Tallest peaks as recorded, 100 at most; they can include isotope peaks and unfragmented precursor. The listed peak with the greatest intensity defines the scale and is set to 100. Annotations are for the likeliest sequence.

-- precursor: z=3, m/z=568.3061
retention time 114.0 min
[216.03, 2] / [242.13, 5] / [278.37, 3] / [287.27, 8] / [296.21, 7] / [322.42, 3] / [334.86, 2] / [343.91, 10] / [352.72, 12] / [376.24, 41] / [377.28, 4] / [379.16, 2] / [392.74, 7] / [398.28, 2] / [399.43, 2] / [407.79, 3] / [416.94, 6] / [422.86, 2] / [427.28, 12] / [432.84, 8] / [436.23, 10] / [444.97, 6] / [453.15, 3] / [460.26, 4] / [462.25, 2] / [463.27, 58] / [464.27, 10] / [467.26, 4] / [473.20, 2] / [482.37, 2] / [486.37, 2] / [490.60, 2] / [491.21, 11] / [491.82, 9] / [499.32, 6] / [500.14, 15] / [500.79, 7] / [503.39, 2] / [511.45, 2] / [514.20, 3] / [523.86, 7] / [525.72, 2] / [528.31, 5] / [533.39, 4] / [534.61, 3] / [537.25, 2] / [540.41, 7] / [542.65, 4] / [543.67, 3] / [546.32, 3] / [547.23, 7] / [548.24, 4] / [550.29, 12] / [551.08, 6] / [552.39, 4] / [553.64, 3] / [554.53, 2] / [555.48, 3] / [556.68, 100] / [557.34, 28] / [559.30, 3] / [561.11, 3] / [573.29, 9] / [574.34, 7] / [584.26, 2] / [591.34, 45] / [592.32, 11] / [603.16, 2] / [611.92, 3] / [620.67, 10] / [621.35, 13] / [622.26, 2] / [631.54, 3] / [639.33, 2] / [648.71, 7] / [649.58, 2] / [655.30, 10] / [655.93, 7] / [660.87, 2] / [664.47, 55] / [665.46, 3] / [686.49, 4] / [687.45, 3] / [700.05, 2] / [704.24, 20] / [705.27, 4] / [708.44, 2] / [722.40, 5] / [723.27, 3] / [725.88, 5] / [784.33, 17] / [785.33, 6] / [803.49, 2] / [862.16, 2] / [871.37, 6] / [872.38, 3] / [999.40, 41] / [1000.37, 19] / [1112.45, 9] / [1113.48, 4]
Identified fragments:
mz,ion
352.72,y4^2
376.24,y1
377.28,y1 M+1
427.28,b5-18^2
436.23,b5^2
460.26,y6^2
463.27,y2
491.21,b6-18^2
500.14,b6^2
556.68,b7^2
573.29,y3-18
591.34,y3
592.32,y3 M+1
620.67,b8^2
621.35,b3
622.26,b3 M+1
655.30,b9-18^2
664.47,b9^2
784.33,b4
785.33,b4 M+1
871.37,b5
872.38,b5 M+1
999.40,b6
1000.37,b6 M+1
1112.45,b7
1113.48,b7 M+1
Sequences that fit: {"[TMT6plex]-DFEYSQLQSK[TMT6plex]": 0.99}
PTMs: a TMT 6/10/11-plex tag on the N-terminus and a TMT 6/10/11-plex tag on K10
Elemental formula: C71[13C]8H121N15[15N]2O24
Theoretical neutral mass: 1701.8979 Da
Error: -0.9 ppm
Source protein: Myosin-3 (Myh3, P13541)
Residues: 1085-1094
Observed mass: 1701.896 Da
Order taken from the database: D1-E3

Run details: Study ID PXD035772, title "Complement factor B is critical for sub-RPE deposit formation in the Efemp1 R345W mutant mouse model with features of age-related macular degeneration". The sample was sourced from Mus musculus. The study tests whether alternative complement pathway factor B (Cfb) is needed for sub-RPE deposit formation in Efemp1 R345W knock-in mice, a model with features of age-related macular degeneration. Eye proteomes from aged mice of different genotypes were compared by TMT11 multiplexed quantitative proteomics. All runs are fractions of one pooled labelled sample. For digestion, trypsin was used. Fragmentation: CID; instrument: Orbitrap Fusion Lumos. The fragment scans are low resolution (about ±0.5 m/z).